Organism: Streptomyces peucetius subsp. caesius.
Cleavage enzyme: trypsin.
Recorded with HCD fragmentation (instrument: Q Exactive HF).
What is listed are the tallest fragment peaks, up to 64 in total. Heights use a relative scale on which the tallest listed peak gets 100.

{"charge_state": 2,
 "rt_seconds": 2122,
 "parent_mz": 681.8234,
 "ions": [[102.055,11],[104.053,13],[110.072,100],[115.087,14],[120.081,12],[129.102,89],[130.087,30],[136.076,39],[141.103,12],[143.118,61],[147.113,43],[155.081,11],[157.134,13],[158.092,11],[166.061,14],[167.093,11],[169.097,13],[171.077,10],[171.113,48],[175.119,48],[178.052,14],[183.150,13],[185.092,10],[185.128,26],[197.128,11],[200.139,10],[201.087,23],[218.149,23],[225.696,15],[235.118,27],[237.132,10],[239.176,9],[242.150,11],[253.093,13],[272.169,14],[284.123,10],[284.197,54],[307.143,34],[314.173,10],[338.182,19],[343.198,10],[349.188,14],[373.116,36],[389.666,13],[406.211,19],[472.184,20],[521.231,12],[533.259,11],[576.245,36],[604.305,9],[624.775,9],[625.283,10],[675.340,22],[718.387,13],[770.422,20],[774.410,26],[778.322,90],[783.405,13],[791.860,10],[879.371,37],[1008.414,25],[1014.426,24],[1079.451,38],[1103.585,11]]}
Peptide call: GLIAETPC[Carbamidomethyl]DVC[Carbamidomethyl]K
Conf.: confident
PTMs: carbamidomethylation on C8 and carbamidomethylation on C11
Formula: C56H95N15O20S2
Monoisotopic mass: 1361.6319 Da
Mass error: +0.2 ppm
Bonds covered: 8 of 11
Protein match: Chaperone protein DnaJ (dnaJ, A0ABY6IC53)
Taxon: Streptomyces peucetius
Interpreted peaks: y6 = 778.322; y1-H2O = 129.102; a2 = 143.118; b3 = 284.197; b2 = 171.113; y1 = 147.113; y9 = 1079.451; y7 = 879.371; internal-PC[Carbamidomethyl]D = 373.116; y2 = 307.143; y1-NH3 = 130.087; y8 = 1008.414; internal-PC[Carbamidomethyl]DV = 472.184; y3 = 406.211; y6²⁺ = 389.666; E immonium = 102.055; internal-IAE = 314.173